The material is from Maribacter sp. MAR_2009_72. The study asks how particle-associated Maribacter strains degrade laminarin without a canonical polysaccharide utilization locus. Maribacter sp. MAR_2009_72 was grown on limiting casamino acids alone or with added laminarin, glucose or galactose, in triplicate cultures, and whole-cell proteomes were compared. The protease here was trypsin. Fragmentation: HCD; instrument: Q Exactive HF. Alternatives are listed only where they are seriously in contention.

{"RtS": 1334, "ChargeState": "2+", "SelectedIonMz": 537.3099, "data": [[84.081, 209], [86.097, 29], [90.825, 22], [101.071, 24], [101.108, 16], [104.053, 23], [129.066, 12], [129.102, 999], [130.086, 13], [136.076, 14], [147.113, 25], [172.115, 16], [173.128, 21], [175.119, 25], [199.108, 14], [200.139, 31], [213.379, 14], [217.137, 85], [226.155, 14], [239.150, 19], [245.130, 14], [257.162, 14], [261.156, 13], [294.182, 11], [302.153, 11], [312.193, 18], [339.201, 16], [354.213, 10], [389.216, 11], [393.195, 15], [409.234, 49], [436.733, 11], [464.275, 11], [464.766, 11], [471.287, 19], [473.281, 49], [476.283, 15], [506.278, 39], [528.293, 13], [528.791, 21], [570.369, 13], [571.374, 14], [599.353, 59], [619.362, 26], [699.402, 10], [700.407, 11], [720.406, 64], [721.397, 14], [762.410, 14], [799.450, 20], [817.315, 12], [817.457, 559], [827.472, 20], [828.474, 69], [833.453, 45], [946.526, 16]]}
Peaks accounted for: imm K-NH3 84.081; imm L/I 86.097; a2 101.071; imm K 101.108; imm M 104.053; b2 129.066; y1 175.119; b3-H2O 239.150; b3 257.162; int PTI-H2O 294.182; int PTI 312.193; b4 354.213; y3 393.195; y7++ 409.234; y8-H2O++ 464.275; y8-NH3++ 464.766; y8++ 473.281; y4 506.278; p-NH3++ 528.791; y5 619.362; y6 720.406; y7-H2O 799.450; y7 817.457
Peptide: GAKPTIIMSR (confident, 99%)
PTMs: none
Molecular formula: C46H84N14O13S
Error: -1.0 ppm
Share of listed intensity explained: 43%
Bonds covered: 7 of 9
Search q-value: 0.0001
Measured neutral mass: 1072.605 Da
Likely interfering peptide: KLAYPIQNK, 2+, precursor 537.82. Ions: y1 147.113; y2 261.156; y3 389.216; b4 476.283; y5 599.353; y6 762.410; y7 833.453